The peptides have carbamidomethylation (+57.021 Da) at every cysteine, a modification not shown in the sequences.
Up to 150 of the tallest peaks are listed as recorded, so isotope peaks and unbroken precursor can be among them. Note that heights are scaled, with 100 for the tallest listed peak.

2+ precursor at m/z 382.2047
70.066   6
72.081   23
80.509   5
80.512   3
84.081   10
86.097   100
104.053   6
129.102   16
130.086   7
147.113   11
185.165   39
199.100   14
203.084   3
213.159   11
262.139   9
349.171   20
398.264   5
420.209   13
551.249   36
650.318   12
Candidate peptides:
1. IVMASDK (confidence 0.99)
Mass error: +0.4 ppm | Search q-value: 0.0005 | Measured neutral mass: 762.395 Da
Ion assignments:
147.113  y1
262.139  y2
349.171  y3
420.209  y4
551.249  y5
650.318  y6
213.159  b2
129.102  y1-H2O
130.086  y1-NH3
185.165  a2
203.084  MA internal
72.081  immonium V
84.081  immonium K-NH3
86.097  immonium L/I
104.053  immonium M

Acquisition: Sample from Rattus norvegicus. The sample: method: nanoLC-MS/MS, data-dependent acquisition, label-free. The proteins underwent trypsin digestion.